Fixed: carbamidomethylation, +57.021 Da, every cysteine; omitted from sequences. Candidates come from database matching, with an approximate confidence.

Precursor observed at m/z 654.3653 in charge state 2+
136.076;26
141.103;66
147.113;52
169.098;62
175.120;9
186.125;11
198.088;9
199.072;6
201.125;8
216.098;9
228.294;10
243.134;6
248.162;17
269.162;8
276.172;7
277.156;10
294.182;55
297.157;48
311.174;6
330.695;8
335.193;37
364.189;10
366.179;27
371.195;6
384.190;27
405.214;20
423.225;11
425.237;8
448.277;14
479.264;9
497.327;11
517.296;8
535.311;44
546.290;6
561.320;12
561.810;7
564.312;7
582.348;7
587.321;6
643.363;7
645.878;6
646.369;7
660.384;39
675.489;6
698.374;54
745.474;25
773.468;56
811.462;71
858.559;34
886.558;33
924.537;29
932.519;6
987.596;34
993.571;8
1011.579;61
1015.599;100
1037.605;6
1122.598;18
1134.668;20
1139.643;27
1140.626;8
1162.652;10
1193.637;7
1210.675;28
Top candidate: PAQSILYSLSTK (99%)
Modified residues: none
Elemental formula: C59H98N14O19
Calculated monoisotopic mass: 1306.7133 Da
Precursor mass error: +2.1 ppm
Cleavages seen: 11 of 11
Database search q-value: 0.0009
Explained peaks:
- 136.076: imm Y
- 141.103: a2
- 147.113: y1
- 169.098: b2
- 198.088: internal-QS-H2O
- 201.125: internal-SI
- 216.098: internal-QS
- 248.162: y2
- 269.162: a3
- 277.156: internal-LY
- 297.157: b3
- 335.193: y3
- 364.189: internal-LYS
- 366.179: b4-H2O
- 384.190: b4
- 448.277: y4
- 479.264: b5-H2O
- 517.296: y5-H2O
- 535.311: y5
- 561.320: y10-H2O^2
- 561.810: y10-NH3^2
- 698.374: y6
- 811.462: y7
- 924.537: y8
- 993.571: y9-H2O
- 1011.579: y9
- 1122.598: y10-NH3
- 1139.643: y10
- 1193.637: y11-NH3
- 1210.675: y11

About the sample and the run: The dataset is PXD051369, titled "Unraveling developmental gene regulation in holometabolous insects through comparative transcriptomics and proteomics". Species of origin: Bombyx mori. The sample: material: whole animal; time: pupa, day 3 post-pupation; stage: pupa. Digested with trypsin. These are HCD spectra acquired on Orbitrap Exploris 480.